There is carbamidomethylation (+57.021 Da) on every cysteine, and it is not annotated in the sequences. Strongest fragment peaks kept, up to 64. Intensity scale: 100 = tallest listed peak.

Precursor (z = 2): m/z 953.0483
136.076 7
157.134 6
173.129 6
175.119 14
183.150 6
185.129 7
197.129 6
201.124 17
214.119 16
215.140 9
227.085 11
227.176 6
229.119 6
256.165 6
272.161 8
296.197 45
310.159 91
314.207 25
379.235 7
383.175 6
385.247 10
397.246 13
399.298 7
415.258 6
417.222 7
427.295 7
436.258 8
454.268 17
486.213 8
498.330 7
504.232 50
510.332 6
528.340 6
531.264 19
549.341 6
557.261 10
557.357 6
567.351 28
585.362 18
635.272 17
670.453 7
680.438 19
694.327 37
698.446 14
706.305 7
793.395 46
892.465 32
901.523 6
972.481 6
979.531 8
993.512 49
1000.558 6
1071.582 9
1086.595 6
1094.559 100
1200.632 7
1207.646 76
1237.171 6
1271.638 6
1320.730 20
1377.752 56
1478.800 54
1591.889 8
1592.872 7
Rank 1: LSLLTGLLTTVVYNQNR [0.99]
Modified residues: none
Theoretical neutral mass: 1904.0731 Da
Precursor mass error: +4.7 ppm
Protein match: Phenylalanine--tRNA ligase beta subunit (pheT, Q7N3Q1)
Residues: 546-562
Species: Photorhabdus laumondii
Explained peaks:
imm Y	136.076
a2	173.129
y1	175.119
int(LT-H2O)	197.129
b2	201.124
int(LT)	215.140
int(LL)	227.176
int(LTG)	272.161
b3-H2O	296.197
b3	314.207
int(LLTG)	385.247
a4	399.298
int(SLLT)	415.258
y3	417.222
b4	427.295
b5-H2O	510.332
b5	528.340
y4	531.264
b6-H2O	567.351
b6	585.362
a7	670.453
b7-H2O	680.438
y5	694.327
b7	698.446
y6	793.395
y7	892.465
y8	993.512
y9	1094.559
y10	1207.646
y11	1320.730
y12	1377.752
y13	1478.800
y14	1591.889
y14 isotope	1592.872

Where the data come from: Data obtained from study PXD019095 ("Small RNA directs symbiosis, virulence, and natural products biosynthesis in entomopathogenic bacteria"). Organism: Photorhabdus laumondii. The sample was digested using trypsin. The instrument used was Q Exactive.